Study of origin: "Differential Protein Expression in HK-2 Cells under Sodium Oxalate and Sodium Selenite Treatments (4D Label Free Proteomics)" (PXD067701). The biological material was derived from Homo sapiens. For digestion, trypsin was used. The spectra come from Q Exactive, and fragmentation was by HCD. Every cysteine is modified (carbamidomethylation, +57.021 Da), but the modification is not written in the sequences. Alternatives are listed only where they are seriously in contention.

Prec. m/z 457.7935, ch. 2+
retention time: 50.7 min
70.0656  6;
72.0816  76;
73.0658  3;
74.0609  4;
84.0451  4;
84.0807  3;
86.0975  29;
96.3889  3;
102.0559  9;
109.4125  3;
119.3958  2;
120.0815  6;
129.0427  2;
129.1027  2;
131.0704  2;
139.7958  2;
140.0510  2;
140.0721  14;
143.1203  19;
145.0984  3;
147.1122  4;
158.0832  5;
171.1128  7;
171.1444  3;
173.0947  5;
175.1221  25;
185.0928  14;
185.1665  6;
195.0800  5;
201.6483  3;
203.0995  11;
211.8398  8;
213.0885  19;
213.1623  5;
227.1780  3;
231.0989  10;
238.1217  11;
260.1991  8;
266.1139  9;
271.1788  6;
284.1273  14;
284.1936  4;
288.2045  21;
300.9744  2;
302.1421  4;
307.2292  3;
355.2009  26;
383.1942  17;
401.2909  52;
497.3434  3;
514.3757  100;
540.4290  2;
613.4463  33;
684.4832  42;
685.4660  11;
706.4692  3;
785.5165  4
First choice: ETAVLLLR
Posterior probability: 99%
Modified residues: none | Formula: C41H75N11O12 | Mass error: +14.0 ppm | Intensity explained: 76% | Bond coverage: 7 of 7 | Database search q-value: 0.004 | Source protein: T-complex protein 1 subunit gamma (CCT3, P49368) | Position in protein: 511-518 | Protein's organism: Homo sapiens | Cleavage: one end was not made by the enzyme | Order not fixed by the main ion series: none
Fragment annotation: 175.1221 y1; 288.2045 y2; 401.2909 y3; 514.3757 y4; 613.4463 y5; 307.2292 y5++; 684.4832 y6; 785.5165 y7; 231.0989 b2; 302.1421 b3; 271.1788 y2-NH3; 497.3434 y4-NH3; 213.0885 b2-H2O; 284.1273 b3-H2O; 383.1942 b4-H2O; 102.0559 a1; 203.0995 a2; 143.1203 internal-AV-CO; 145.0984 internal-TA-CO; 171.1128 internal-AV; 173.0947 internal-TA; 185.1665 internal-VL-CO; 213.1623 internal-VL; 227.1780 internal-LL; 72.0816 immonium V; 74.0609 immonium T; 84.0451 immonium E-H2O; 86.0975 immonium L/I